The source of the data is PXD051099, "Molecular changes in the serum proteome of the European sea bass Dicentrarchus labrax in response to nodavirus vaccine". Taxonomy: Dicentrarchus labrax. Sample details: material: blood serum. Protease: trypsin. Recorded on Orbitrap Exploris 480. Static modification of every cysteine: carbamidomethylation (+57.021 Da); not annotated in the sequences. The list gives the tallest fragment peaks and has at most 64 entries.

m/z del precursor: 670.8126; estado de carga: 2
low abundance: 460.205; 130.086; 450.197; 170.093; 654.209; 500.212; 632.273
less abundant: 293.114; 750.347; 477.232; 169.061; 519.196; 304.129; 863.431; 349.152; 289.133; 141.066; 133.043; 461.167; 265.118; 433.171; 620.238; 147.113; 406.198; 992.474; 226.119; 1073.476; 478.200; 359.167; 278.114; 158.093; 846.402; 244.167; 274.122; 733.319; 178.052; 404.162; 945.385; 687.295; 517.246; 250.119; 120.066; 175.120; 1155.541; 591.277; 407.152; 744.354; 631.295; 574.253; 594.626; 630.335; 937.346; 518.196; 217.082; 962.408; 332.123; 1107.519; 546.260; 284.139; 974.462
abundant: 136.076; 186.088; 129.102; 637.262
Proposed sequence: ANYELLCKDNT (confidence 0.99)
Modified residues: only the fixed ones | Precursor error: +2.1 ppm | Matched intensity: 64% | Backbone bonds with an ion: 8 of 10 | Specificity: one end was not made by the enzyme
Peak identities:
120.066 y1
477.232 y4
637.262 y5
750.347 y6
863.431 y7
1155.541 y9
186.088 b2
349.152 b3
591.277 b5
1107.519 b9
217.082 y2-NH3
460.205 y4-NH3
620.238 y5-NH3
733.319 y6-NH3
846.402 y7-NH3
169.061 b2-NH3
332.123 b3-NH3
461.167 b4-NH3
574.253 b5-NH3
158.093 a2
250.119 int NY-CO
265.118 int YE-CO
274.122 int LC
278.114 int NY
289.133 int CK
293.114 int YE
404.162 int CKD
406.198 int YEL
517.246 int LCKD
133.043 Imm-C(cam)
136.076 Imm-Y